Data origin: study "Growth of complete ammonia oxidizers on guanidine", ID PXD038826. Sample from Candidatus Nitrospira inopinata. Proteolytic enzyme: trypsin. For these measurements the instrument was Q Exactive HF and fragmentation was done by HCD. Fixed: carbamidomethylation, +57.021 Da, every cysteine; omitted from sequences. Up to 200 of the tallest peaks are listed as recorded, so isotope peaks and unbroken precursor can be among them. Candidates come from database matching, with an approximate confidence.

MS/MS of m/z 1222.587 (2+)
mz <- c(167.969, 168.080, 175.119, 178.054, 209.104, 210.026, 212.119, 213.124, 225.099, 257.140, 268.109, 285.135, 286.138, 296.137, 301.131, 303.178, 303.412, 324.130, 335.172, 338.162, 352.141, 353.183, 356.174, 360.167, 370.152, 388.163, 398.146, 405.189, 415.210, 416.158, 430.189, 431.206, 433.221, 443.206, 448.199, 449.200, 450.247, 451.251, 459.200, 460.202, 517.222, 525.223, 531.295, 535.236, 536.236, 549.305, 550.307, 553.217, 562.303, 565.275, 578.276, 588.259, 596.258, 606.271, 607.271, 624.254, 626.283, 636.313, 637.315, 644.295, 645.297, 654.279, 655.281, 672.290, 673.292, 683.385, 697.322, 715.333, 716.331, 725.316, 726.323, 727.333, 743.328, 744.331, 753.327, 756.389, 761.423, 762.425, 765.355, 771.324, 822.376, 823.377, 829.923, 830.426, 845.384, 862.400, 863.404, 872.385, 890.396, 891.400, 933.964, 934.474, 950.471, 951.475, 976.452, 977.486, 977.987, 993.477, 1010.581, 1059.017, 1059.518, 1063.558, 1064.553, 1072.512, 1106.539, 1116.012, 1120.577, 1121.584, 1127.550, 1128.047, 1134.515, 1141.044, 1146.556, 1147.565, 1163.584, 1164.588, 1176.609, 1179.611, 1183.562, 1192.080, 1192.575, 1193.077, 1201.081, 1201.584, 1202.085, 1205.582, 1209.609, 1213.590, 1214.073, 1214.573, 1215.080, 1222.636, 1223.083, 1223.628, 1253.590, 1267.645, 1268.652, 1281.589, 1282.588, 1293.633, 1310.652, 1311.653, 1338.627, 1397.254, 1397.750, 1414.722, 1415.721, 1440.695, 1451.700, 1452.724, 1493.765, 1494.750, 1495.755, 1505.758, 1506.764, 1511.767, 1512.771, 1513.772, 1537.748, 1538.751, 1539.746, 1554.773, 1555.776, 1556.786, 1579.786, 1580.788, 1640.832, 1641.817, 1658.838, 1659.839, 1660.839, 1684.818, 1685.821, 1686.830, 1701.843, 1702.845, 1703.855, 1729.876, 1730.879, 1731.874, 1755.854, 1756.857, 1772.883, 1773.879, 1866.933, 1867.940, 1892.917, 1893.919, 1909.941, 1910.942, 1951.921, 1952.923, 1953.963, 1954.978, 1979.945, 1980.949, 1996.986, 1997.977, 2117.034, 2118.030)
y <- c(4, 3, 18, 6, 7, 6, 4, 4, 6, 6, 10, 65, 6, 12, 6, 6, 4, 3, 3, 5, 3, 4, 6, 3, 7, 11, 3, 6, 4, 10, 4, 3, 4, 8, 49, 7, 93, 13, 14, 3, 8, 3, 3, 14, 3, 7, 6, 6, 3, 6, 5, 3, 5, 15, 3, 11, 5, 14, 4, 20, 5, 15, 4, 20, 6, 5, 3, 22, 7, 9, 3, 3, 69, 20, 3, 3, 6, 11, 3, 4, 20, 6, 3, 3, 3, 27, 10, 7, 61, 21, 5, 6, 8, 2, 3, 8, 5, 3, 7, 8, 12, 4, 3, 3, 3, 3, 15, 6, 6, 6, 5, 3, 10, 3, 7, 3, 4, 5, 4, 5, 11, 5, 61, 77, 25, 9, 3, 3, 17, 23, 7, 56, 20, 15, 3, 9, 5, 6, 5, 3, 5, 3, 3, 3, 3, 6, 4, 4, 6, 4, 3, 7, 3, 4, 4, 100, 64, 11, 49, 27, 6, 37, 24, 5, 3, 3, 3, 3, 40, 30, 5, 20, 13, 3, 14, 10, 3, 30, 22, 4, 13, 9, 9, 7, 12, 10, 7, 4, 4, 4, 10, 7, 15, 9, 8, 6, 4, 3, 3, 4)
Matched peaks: y1 175.119, y3 303.178, y4 450.247, y5 565.275, y6 636.313, y7 765.355, y8 822.376, y9 993.477, y11 1163.584, y12 1310.652, y14 1554.773, y15 1701.843, y16 1772.883, y17 1909.941, y18 1996.986, b2 285.135, b3 448.199, b4 535.236, b5 672.290, b6 743.328, b7 890.396, b9 1134.515, b10 1281.589, b12 1451.700, y4-NH3 433.221, y9-NH3 976.452, y11-NH3 1146.556, y12-NH3 1293.633, y13-NH3 1440.695, y14-NH3 1537.748, y15-NH3 1684.818, y16-NH3 1755.854, y17-NH3 1892.917, y18-NH3 1979.945, b3-H2O 430.189, b4-H2O 517.222, b5-H2O 654.279, b6-H2O 725.316, b7-H2O 872.385, a2 257.140, a5 644.295, a6 715.333, a7 862.400, a10 1253.590, prec-H2O²⁺ 1213.590, prec-NH3²⁺ 1214.073, int. HA 209.104, int. SH 225.099, int. SHA 296.137, int. HY 301.131, int. HAF 356.174, int. HYS-H2O 370.152, int. HYS 388.163, int. SHAF 443.206, int. YSHA 459.200, int. HYSH 525.223, int. PFFGL 562.303, b2 isotope 286.138, b3 isotope 449.200, y4 isotope 451.251, int. YSHA isotope 460.202, b4 isotope 536.236, y6 isotope 637.315, a5 isotope 645.297, b5-H2O isotope 655.281, b5 isotope 673.292, a6 isotope 716.331, b6-H2O isotope 726.323, b6 isotope 744.331, y8 isotope 823.377, a7 isotope 863.404, b7 isotope 891.400, y11-NH3 isotope 1147.565, y11 isotope 1164.588, prec-NH3²⁺ isotope 1214.573, prec-NH3²⁺ 2nd isotope 1215.080, b10 isotope 1282.588, y12 isotope 1311.653, y14-NH3 isotope 1538.751, y14-NH3 2nd isotope 1539.746, y14 isotope 1555.776, y14 2nd isotope 1556.786, y15-NH3 isotope 1685.821, y15-NH3 2nd isotope 1686.830, y15 isotope 1702.845, y15 2nd isotope 1703.855, y16-NH3 isotope 1756.857, y16 isotope 1773.879, y17-NH3 isotope 1893.919, y17 isotope 1910.942, y18-NH3 isotope 1980.949, y18 isotope 1997.977
What it could be:
1. FHYSHAFPFFGLK(carb)GEADFGAR - 35%
2. other - 65%
Observed mass: 2443.159 Da